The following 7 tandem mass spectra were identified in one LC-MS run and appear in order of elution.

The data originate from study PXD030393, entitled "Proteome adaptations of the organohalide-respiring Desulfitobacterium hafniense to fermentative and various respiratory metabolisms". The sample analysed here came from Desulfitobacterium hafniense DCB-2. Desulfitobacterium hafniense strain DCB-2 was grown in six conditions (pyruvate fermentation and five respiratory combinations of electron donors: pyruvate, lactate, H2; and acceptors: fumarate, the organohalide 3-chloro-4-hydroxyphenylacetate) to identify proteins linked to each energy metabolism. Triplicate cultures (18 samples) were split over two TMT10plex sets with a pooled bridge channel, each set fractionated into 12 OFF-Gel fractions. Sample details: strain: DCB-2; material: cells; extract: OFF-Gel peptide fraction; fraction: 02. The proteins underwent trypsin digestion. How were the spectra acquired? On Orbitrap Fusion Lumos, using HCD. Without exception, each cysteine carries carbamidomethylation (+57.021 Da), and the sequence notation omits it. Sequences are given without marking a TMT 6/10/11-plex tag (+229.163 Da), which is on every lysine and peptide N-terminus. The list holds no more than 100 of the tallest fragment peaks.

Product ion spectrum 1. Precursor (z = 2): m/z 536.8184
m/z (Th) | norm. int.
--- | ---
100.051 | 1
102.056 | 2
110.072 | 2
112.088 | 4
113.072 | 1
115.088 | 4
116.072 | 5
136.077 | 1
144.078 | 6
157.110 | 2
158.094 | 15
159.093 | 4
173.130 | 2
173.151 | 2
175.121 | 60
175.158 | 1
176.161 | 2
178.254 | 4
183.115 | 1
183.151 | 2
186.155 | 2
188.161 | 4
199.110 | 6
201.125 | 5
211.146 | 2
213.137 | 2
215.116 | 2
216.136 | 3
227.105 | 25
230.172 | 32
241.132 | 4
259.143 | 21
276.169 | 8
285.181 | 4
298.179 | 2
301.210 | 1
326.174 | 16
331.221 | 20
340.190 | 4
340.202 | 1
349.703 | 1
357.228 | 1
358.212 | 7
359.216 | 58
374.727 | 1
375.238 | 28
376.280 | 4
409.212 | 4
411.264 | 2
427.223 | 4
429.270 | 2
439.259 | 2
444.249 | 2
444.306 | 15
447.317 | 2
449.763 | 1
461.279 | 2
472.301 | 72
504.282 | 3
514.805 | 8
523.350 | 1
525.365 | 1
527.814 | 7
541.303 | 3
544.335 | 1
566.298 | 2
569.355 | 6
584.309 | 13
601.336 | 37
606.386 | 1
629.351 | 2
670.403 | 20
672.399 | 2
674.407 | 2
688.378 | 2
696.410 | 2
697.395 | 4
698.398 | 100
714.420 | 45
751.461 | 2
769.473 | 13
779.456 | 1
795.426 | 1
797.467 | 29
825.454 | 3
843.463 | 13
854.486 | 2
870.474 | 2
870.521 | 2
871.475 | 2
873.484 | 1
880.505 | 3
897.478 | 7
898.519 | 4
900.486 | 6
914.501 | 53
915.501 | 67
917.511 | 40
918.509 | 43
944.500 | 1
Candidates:
1) ELPEVTR	confident
Elemental formula: C44[13C]4H82N11[15N]O15; Error: +8.9 ppm; Explained intensity: 67%; Protein match: N-acetylmuramoyl-L-alanine amidase (Dhaf_4484, B8FWI7); Species: Desulfitobacterium hafniense; Order not fixed by the main ion series: none
Ions assigned: 175.121 (y1 +R) | 276.169 (y2 +T) | 375.238 (y3 +V) | 504.282 (y4 +E) | 601.336 (y5 +P) | 714.420 (y6 +L) | 359.216 (b1 +E) | 472.301 (b2 +L) | 569.355 (b3 +P) | 698.398 (b4 +E) | 797.467 (b5 +V) | 898.519 (b6 +T) | 157.110 (y1-H2O) | 158.094 (y1-NH3) | 259.143 (y2-NH3) | 357.228 (y3-H2O) | 358.212 (y3-NH3) | 584.309 (y5-NH3) | 696.410 (y6-H2O) | 697.395 (y6-NH3) | 779.456 (b5-H2O) | 880.505 (b6-H2O) | 331.221 (a1) | 444.306 (a2) | 670.403 (a4) | 769.473 (a5) | 870.521 (a6) | 527.814 (precursor-H2O^2+) | 173.130 (internal VT-CO) | 183.115 (internal VT-H2O) | 183.151 (internal LP-CO) | 199.110 (internal PE-CO) | 201.125 (internal VT) | 211.146 (internal LP) | 227.105 (internal PE) | 326.174 (internal PEV) | 340.190 (internal LPE) | 427.223 (internal PEVT) | 439.259 (internal LPEV) | 102.056 (imm(E)) | 112.088 (imm(R-NH3)) | 230.172 (whole tag)

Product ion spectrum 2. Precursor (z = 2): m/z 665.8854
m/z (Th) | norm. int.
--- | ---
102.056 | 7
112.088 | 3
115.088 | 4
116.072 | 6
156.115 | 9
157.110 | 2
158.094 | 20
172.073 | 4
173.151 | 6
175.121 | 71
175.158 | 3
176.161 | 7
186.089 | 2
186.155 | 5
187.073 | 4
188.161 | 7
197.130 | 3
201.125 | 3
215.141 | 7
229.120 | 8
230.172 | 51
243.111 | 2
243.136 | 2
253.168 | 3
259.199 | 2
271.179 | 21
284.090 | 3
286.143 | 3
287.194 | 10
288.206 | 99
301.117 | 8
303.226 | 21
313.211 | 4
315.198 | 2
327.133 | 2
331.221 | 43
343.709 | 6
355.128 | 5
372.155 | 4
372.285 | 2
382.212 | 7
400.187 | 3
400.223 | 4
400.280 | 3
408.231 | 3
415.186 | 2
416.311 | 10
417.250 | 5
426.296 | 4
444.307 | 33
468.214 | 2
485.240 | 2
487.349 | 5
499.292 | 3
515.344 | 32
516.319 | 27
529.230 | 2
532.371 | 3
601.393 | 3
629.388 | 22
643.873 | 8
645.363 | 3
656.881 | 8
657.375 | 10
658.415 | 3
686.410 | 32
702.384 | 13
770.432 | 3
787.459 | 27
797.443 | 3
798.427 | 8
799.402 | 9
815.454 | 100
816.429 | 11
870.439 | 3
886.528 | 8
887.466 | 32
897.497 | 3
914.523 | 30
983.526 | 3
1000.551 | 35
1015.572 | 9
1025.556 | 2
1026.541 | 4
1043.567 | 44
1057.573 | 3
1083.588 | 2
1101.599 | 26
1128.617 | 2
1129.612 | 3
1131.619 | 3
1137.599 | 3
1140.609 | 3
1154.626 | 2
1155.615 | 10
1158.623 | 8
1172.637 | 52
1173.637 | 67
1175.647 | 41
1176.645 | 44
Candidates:
1) TLANGEVELR	confident
Elemental formula: C54[13C]4H100N15[15N]O19; Error: +8.1 ppm; Explained intensity: 71%; Protein match: Proline--tRNA ligase (proS, B8FR28); Species: Desulfitobacterium hafniense; Order not fixed by the main ion series: none
Ions assigned: 175.121 (y1 +R) | 288.206 (y2 +L) | 417.250 (y3 +E) | 516.319 (y4 +V) | 645.363 (y5 +E) | 702.384 (y6 +G) | 816.429 (y7 +N) | 887.466 (y8 +A) | 1000.551 (y9 +L) | 331.221 (b1 +T) | 444.307 (b2 +L) | 515.344 (b3 +A) | 629.388 (b4 +N) | 686.410 (b5 +G) | 815.454 (b6 +E) | 914.523 (b7 +V) | 1043.567 (b8 +E) | 157.110 (y1-H2O) | 158.094 (y1-NH3) | 271.179 (y2-NH3) | 400.223 (y3-NH3) | 499.292 (y4-NH3) | 799.402 (y7-NH3) | 870.439 (y8-NH3) | 983.526 (y9-NH3) | 426.296 (b2-H2O) | 797.443 (b6-H2O) | 798.427 (b6-NH3) | 897.497 (b7-NH3) | 1025.556 (b8-H2O) | 1026.541 (b8-NH3) | 303.226 (a1) | 416.311 (a2) | 487.349 (a3) | 601.393 (a4) | 658.415 (a5) | 787.459 (a6) | 886.528 (a7) | 1015.572 (a8) | 656.881 (precursor-H2O^2+) | 657.375 (precursor-NH3^2+) | 172.073 (internal NG) | 186.089 (internal AN) | 187.073 (internal GE) | 201.125 (internal EV-CO) | 215.141 (internal EL-CO) | 229.120 (internal EV) | 243.111 (internal ANG) | 243.136 (internal EL) | 286.143 (internal GEV) | 301.117 (internal NGE) | 372.155 (internal ANGE) | 400.187 (internal NGEV) | 415.186 (internal GEVE) | 102.056 (imm(E)) | 112.088 (imm(R-NH3)) | 230.172 (whole tag)

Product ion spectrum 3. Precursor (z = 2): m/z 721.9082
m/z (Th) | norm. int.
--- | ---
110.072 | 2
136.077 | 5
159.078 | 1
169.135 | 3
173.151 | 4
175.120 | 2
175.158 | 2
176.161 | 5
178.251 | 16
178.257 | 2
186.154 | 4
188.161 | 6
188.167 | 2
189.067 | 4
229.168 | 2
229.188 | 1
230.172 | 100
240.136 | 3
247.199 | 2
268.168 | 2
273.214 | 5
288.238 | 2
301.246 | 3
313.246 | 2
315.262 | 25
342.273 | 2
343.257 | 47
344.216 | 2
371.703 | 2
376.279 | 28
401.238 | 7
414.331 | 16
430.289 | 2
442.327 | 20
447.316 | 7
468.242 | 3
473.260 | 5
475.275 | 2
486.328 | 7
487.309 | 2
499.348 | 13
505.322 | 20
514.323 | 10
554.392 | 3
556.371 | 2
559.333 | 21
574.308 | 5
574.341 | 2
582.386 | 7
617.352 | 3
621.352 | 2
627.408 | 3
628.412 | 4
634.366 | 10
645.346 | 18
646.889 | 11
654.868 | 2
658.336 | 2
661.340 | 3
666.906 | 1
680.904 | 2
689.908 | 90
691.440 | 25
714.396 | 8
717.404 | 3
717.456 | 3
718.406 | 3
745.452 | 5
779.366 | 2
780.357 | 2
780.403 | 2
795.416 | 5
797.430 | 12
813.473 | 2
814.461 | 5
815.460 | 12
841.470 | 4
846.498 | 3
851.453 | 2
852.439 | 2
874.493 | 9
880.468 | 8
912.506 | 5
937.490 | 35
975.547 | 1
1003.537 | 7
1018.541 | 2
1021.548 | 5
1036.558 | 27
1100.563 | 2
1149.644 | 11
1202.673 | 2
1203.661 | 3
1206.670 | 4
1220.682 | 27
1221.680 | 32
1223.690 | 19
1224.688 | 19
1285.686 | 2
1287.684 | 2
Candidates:
1) LVGM(ox)YEEK	confident
Elemental formula: C59[13C]8H109N11[15N]2O19S; Error: +8.7 ppm; Explained intensity: 54%; Protein match: Glutamate mutase epsilon subunit (glmE, Q24SG9); Species: Desulfitobacterium hafniense; Order not fixed by the main ion series: none
Ions assigned: 376.279 (y1 +K) | 505.322 (y2 +E) | 634.366 (y3 +E) | 797.430 (y4 +Y) | 1100.563 (y7 +VGM(ox)) | 343.257 (b1 +L) | 442.327 (b2 +V) | 499.348 (b3 +G) | 487.309 (y2-H2O) | 780.403 (y4-NH3) | 880.468 (y5-CH4SO) | 937.490 (y6-CH4SO) | 1036.558 (y7-CH4SO) | 582.386 (b4-CH4SO) | 745.452 (b5-CH4SO) | 874.493 (b6-CH4SO) | 1003.537 (b7-CH4SO) | 315.262 (a1) | 414.331 (a2) | 689.908 (precursor-CH4SO^2+) | 136.077 (imm(Y)) | 230.172 (whole tag)
Further peaks fit a co-eluting peptide: NGIIPPDEK [z=2] - 401.238 (b2) | 514.323 (b3) | 627.408 (b4) | 717.404 (y4) | 814.461 (y5)

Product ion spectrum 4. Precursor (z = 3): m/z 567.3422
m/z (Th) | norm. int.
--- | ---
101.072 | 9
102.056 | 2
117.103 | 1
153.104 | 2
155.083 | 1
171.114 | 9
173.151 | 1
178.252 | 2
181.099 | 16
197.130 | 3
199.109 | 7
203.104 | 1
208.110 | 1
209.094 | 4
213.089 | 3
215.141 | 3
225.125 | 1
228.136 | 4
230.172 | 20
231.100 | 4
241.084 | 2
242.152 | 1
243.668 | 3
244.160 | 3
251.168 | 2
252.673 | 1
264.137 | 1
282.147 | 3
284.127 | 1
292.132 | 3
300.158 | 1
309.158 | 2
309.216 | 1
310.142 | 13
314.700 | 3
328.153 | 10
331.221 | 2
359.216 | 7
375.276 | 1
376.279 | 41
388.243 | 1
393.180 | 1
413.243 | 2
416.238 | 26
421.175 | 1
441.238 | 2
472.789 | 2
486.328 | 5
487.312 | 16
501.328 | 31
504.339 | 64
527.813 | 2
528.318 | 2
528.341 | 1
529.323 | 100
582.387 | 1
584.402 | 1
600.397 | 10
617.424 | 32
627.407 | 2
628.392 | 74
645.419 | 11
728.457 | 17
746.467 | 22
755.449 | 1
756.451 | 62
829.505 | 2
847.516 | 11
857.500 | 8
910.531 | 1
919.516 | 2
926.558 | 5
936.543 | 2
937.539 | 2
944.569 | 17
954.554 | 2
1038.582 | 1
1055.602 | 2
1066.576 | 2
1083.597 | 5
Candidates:
1) EGIVQPTEIQK	confident
Elemental formula: C70[13C]8H132N16[15N]2O23; Error: +7.4 ppm; Explained intensity: 90%; Protein match: DEAD/DEAH box helicase domain protein (Dhaf_2927, B8FYM7); Species: Desulfitobacterium hafniense; Order not fixed by the main ion series: none
Ions assigned: 376.279 (y1 +K) | 504.339 (y2 +Q) | 252.673 (y2^2+) | 617.424 (y3 +I) | 309.216 (y3^2+) | 746.467 (y4 +E) | 847.516 (y5 +T) | 944.569 (y6 +P) | 472.789 (y6^2+) | 359.216 (b1 +E) | 416.238 (b2 +G) | 529.323 (b3 +I) | 628.392 (b4 +V) | 756.451 (b5 +Q) | 954.554 (b7 +PT) | 1083.597 (b8 +E) | 486.328 (y2-H2O) | 487.312 (y2-NH3) | 244.160 (y2-NH3^2+) | 600.397 (y3-NH3) | 728.457 (y4-H2O) | 829.505 (y5-H2O) | 926.558 (y6-H2O) | 1055.602 (y7-NH3) | 527.813 (y7-H2O^2+) | 936.543 (b7-H2O) | 1066.576 (b8-NH3) | 331.221 (a1) | 388.243 (a2) | 501.328 (a3) | 171.114 (internal GI) | 181.099 (internal PT-H2O) | 199.109 (internal PT) | 203.104 (internal TE-CO) | 213.089 (internal TE-H2O) | 228.136 (internal VQ) | 231.100 (internal TE) | 242.152 (internal IQ) | 310.142 (internal PTE-H2O) | 328.153 (internal PTE) | 441.238 (internal PTEI) | 101.072 (imm(Q)) | 102.056 (imm(E)) | 230.172 (whole tag) | 937.539 (b7-H2O isotope)

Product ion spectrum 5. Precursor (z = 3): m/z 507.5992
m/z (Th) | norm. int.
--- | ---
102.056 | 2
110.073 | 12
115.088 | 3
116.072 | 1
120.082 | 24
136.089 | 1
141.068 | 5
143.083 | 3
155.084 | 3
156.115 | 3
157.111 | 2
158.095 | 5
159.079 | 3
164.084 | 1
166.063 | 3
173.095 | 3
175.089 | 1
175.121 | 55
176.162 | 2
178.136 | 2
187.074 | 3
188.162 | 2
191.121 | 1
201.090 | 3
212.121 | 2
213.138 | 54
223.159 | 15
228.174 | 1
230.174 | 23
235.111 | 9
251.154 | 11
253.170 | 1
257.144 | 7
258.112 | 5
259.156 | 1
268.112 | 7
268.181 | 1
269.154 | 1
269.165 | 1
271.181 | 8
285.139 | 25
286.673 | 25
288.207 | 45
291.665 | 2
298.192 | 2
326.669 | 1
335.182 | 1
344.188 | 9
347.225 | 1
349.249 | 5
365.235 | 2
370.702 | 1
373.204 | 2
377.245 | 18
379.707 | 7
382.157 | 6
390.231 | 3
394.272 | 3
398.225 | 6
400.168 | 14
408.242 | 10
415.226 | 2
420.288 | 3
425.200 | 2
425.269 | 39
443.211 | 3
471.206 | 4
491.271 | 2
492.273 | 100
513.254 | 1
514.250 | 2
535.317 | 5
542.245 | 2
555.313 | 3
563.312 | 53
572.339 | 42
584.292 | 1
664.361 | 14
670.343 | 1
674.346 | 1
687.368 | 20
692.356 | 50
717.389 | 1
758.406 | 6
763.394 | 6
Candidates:
1) FDAEAADFHIR	confident
Elemental formula: C66[13C]4H102N17[15N]O20; Error: +8.9 ppm; Explained intensity: 89%; Protein match: YlqD protein (Dhaf_0734, B8FW12); Species: Desulfitobacterium hafniense; Order not fixed by the main ion series: none
Ions assigned: 175.121 (y1 +R) | 288.207 (y2 +I) | 425.269 (y3 +H) | 213.138 (y3^2+) | 572.339 (y4 +F) | 286.673 (y4^2+) | 687.368 (y5 +D) | 344.188 (y5^2+) | 758.406 (y6 +A) | 379.707 (y6^2+) | 415.226 (y7^2+ +A) | 377.245 (b1 +F) | 492.273 (b2 +D) | 563.312 (b3 +A) | 692.356 (b4 +E) | 763.394 (b5 +A) | 157.111 (y1-H2O) | 158.095 (y1-NH3) | 271.181 (y2-NH3) | 408.242 (y3-NH3) | 555.313 (y4-NH3) | 670.343 (y5-NH3) | 335.182 (y5-H2O^2+) | 370.702 (y6-H2O^2+) | 674.346 (b4-H2O) | 349.249 (a1) | 535.317 (a3) | 664.361 (a4) | 115.088 (internal AA-CO) | 143.083 (internal AA) | 159.079 (internal DA-CO) | 173.095 (internal AE-CO) | 187.074 (internal DA) | 201.090 (internal AE) | 223.159 (internal HI-CO) | 251.154 (internal HI) | 257.144 (internal FH-CO) | 258.112 (internal AAD) | 285.139 (internal FH) | 398.225 (internal FHI) | 400.168 (internal DFH) | 471.206 (internal ADFH) | 513.254 (internal DFHI) | 102.056 (imm(E)) | 110.073 (imm(H)) | 120.082 (imm(F)) | 230.174 (whole tag)

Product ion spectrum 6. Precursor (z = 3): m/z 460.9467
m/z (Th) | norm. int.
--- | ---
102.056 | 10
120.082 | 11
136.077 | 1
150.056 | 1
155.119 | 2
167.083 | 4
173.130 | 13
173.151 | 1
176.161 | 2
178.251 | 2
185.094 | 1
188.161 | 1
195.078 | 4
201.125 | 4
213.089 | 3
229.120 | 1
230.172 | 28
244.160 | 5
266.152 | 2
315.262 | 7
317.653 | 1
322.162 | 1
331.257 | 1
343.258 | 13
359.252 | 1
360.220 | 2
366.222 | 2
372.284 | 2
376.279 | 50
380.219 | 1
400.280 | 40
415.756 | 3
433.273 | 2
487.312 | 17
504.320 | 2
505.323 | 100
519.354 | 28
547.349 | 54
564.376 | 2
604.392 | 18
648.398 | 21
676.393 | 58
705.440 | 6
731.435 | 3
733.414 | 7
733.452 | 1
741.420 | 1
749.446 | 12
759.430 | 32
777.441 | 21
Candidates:
1) LGFETVEK	confident
Elemental formula: C58[13C]8H107N11[15N]2O18; Error: +8.4 ppm; Explained intensity: 91%; Protein match: Nitrite and sulphite reductase 4Fe-4S region (Dhaf_0868, B8FX45); Species: Desulfitobacterium hafniense; Order not fixed by the main ion series: none
Ions assigned: 376.279 (y1 +K) | 505.323 (y2 +E) | 604.392 (y3 +V) | 705.440 (y4 +T) | 343.258 (b1 +L) | 400.280 (b2 +G) | 547.349 (b3 +F) | 676.393 (b4 +E) | 777.441 (b5 +T) | 359.252 (y1-NH3) | 487.312 (y2-H2O) | 244.160 (y2-H2O^2+) | 759.430 (b5-H2O) | 315.262 (a1) | 372.284 (a2) | 519.354 (a3) | 648.398 (a4) | 749.446 (a5) | 173.130 (internal TV-CO) | 201.125 (internal TV) | 229.120 (internal VE) | 102.056 (imm(E)) | 120.082 (imm(F)) | 230.172 (whole tag)

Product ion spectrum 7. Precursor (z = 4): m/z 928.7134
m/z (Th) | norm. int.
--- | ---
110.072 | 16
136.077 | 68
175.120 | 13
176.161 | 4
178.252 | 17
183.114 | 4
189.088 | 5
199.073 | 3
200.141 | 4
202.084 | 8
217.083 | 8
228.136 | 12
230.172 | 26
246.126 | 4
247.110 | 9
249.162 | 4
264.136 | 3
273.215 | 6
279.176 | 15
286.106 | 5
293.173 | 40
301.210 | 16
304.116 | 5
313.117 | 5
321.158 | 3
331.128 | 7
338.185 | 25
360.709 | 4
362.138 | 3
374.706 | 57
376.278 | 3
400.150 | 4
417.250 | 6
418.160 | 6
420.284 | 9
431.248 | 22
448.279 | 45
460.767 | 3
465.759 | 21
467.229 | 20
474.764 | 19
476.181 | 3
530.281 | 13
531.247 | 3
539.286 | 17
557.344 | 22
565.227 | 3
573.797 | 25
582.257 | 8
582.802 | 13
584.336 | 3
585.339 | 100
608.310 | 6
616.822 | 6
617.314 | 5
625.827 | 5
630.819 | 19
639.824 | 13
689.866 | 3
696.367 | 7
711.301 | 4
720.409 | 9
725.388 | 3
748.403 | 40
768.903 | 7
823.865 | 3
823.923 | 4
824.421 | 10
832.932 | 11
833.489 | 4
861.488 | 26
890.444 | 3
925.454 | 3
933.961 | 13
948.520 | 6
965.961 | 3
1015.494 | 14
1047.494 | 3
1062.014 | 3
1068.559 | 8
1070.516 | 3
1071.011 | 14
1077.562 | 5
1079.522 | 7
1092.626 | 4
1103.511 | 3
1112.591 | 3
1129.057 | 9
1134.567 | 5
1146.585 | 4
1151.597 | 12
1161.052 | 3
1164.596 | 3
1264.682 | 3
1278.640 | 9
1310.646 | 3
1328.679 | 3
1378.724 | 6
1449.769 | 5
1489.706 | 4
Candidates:
1) AFHYLSESNIVQYSDQSANIM(ox)KEDEYR	confident
Elemental formula: C157[13C]8H249N39[15N]2O54S; Error: +8.5 ppm; Explained intensity: 81%; Protein match: Uroporphyrinogen decarboxylase (URO-D) domain-containing protein (Dhaf_0721, B8FVZ9); Species: Desulfitobacterium hafniense; Order not fixed by the main ion series: V11-Q12, S14-N19, I20-M21
Ions assigned: 175.120 (y1 +R) | 338.185 (y2 +Y) | 467.229 (y3 +E) | 582.257 (y4 +D) | 711.301 (y5 +E) | 1068.559 (y6 +K) | 1328.679 (y8 +IM(ox)) | 965.961 (y14^2+) | 1047.494 (y15^2+ +Y) | 1161.052 (y17^2+ +VQ) | 301.210 (b1 +A) | 448.279 (b2 +F) | 585.339 (b3 +H) | 293.173 (b3^2+) | 748.403 (b4 +Y) | 374.706 (b4^2+) | 861.488 (b5 +L) | 431.248 (b5^2+) | 948.520 (b6 +S) | 474.764 (b6^2+) | 1077.562 (b7 +E) | 539.286 (b7^2+) | 1164.596 (b8 +S) | 582.802 (b8^2+) | 1278.640 (b9 +N) | 639.824 (b9^2+) | 696.367 (b10^2+ +I) | 321.158 (y2-NH3) | 565.227 (y4-NH3) | 1151.597 (y7-CH4SO) | 1264.682 (y8-CH4SO) | 1378.724 (y9-CH4SO) | 1449.769 (y10-CH4SO) | 933.961 (y14-CH4SO^2+) | 1015.494 (y15-CH4SO^2+) | 1129.057 (y17-CH4SO^2+) | 465.759 (b6-H2O^2+) | 530.281 (b7-H2O^2+) | 1146.585 (b8-H2O) | 573.797 (b8-H2O^2+) | 630.819 (b9-H2O^2+) | 273.215 (a1) | 420.284 (a2) | 557.344 (a3) | 720.409 (a4) | 833.489 (a5) | 189.088 (internal SE-CO) | 199.073 (internal SE-H2O) | 200.141 (internal NI-CO) | 202.084 (internal SN) | 217.083 (internal SE) | 228.136 (internal NI) | 286.106 (internal SES-H2O) | 304.116 (internal SES) | 313.117 (internal ESN-H2O) | 331.128 (internal ESN) | 418.160 (internal SESN) | 110.072 (imm(H)) | 136.077 (imm(Y)) | 230.172 (whole tag)